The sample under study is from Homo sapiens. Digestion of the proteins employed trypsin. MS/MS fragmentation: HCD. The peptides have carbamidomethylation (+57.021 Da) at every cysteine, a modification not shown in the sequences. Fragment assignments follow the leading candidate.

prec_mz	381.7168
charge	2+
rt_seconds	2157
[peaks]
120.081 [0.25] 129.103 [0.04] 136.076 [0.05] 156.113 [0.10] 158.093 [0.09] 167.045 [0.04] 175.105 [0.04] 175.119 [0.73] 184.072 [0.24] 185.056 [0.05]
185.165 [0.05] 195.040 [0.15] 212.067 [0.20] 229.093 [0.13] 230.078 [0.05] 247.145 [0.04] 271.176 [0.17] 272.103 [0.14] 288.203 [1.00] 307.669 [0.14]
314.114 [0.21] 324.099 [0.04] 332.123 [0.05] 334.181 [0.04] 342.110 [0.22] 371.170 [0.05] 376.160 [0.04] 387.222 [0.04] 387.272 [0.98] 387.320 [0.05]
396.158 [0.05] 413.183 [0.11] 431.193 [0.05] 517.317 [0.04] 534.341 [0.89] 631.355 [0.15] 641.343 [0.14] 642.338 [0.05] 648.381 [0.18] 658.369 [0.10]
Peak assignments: {"y1 +R": 175.119, "y2 +I": 288.203, "y3 +V": 387.272, "y4 +F": 534.341, "y5 +N": 648.381, "b2 +NN": 229.093, "b3 +F": 376.160, "y1-NH3": 158.093, "y2-NH3": 271.176, "y4-NH3": 517.317, "y5-NH3": 631.355, "b2-NH3": 212.067, "int FV": 247.145, "imm. F": 120.081}
Putative IDs:
- NNFVIR | 0.99
Calculated mass: 761.4184 Da; Source protein: EGF-containing fibulin-like extracellular matrix protein 1 (EFEMP1, Q12805); Position in protein: 135-140; Measured neutral mass: 761.419 Da